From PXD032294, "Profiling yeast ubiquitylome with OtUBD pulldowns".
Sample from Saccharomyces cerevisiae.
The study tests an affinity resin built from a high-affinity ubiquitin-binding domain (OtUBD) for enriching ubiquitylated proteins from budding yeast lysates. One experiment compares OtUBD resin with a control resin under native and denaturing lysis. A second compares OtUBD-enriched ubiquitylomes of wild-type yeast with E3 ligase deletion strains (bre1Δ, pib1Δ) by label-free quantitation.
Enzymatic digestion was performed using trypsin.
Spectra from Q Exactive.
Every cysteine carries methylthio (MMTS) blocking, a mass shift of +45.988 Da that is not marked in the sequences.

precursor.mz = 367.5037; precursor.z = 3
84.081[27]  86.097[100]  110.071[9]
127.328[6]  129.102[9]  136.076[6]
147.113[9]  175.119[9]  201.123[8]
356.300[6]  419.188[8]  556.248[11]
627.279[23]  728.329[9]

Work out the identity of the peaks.
immonium L/I at 86.097, immonium H at 110.071, y1 at 175.119, a2 at 201.123, y3 at 419.188, y4 at 556.248, y5 at 627.279, y6 at 728.329

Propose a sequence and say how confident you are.
IDGSTAHEDR, probability 99%

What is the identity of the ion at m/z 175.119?
Assignment for m/z 175.119: y1, i.e. the last residue (R), charge 1+.

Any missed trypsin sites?
Missed sites: 0.

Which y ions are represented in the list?
y1, y3, y4, y5 and y6.

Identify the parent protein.
ISWI chromatin-remodeling complex ATPase ISW1 (ISW1, P38144), residues 548 to 557.